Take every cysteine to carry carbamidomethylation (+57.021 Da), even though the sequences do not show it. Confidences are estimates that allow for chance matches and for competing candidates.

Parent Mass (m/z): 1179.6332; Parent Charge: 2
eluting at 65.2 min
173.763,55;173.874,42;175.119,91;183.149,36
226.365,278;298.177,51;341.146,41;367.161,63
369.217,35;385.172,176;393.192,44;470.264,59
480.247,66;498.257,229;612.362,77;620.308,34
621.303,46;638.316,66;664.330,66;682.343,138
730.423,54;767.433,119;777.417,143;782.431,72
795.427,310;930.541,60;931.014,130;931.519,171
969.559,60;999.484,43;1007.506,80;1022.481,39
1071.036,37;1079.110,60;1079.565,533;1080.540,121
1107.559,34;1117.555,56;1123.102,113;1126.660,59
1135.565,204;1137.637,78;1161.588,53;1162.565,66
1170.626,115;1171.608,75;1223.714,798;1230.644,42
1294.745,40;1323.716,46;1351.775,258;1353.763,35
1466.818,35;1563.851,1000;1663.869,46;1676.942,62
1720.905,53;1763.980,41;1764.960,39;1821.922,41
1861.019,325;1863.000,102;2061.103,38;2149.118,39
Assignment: LPGTEPSLPDGAPPVTVQAATLAR - 99%
Molecular formula: C104H172N28O34
Matched intensity: 69%
Bond coverage: 13 of 23
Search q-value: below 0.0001
Measured neutral mass: 2357.252 Da
Order taken from the database: P2-T4, P9-D10, P14-V15, T16-V17, Q18-A23
Ions assigned: y(1)+ = 175.119, y(7)+ = 730.423, y(9)+ = 930.541, y(11)+ = 1126.660, y(12)+ = 1223.714, y(12)++ = 612.362, y(13)+ = 1294.745, y(14)+ = 1351.775, y(16)+ = 1563.851, y(16)++ = 782.431, y(17)+ = 1676.942, y(18)+ = 1763.980, y(19)+ = 1861.019, y(19)++ = 931.014, y(23)++ = 1123.102, b(4)+ = 369.217, b(5)+ = 498.257, b(7)+ = 682.343, b(8)+ = 795.427, b(10)+ = 1007.506, b(12)+ = 1135.565, b(5)-H2O+ = 480.247, b(7)-H2O+ = 664.330, b(8)-H2O+ = 777.417, b(12)-H2O+ = 1117.555, a(2)+ = 183.149, a(5)+ = 470.264, a(8)+ = 767.433, prec-H2O++ = 1170.626, internal PSL = 298.177, internal PDGA = 341.146, internal PGTE = 385.172, y(19)++ M+1 = 931.519

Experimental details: Organism(s): Homo sapiens. Recorded for this sample: strain: MCF7; material: cells; extract: pan-14-3-3 immunoprecipitation. Cleavage enzyme: trypsin. Precursors were fragmented using HCD; instrument: Orbitrap Exploris 480.